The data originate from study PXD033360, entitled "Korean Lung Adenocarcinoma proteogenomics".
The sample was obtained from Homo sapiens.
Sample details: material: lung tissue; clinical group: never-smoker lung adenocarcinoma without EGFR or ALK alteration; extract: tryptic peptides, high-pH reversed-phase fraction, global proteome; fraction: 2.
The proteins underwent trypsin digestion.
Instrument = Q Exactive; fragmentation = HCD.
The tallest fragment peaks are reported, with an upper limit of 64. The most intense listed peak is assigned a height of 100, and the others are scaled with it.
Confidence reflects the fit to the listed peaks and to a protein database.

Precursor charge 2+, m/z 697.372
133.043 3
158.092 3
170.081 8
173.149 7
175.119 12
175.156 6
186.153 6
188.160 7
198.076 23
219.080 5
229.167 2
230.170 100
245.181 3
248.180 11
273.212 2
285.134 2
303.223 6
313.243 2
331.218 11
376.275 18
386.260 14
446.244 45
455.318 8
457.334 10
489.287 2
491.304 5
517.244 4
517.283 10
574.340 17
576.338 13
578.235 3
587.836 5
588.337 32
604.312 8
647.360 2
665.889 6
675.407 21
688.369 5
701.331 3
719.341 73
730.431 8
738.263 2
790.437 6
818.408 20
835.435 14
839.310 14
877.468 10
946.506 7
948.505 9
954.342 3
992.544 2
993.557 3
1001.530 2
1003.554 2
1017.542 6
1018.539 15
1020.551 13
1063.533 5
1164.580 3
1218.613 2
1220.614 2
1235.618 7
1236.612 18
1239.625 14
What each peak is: 219.080 [y2], 230.170 [intact tag], 303.223 [a1], 331.218 [b1], 446.244 [b2], 455.318 [int. K(+229.16)P], 457.334 [int. VK(+229.16)], 489.287 [a3], 517.283 [b3], 576.338 [y3], 588.337 [b7²⁺], 604.312 [b4], 675.407 [y4], 688.369 [parent-H2O²⁺], 701.331 [b5-H2O], 719.341 [b5], 790.437 [y5], 818.408 [b6], 877.468 [y6], 948.505 [y7], 1063.533 [y8]
First choice: (+229.16)-TDASDVK(+229.16)PC
Assignment confidence: 0.99
Other candidates: none found
Modifications: a TMT 6/10/11-plex tag on the N-terminus and a TMT 6/10/11-plex tag on K7 | Molecular formula: C53[13C]8H102N12[15N]2O20S | Monoisotopic mass: 1392.7325 Da | Matched intensity: 57% | Bonds covered: 7 of 8 | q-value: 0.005 | Precursor neutral mass: 1392.729 Da | Order taken from the database: P8-C9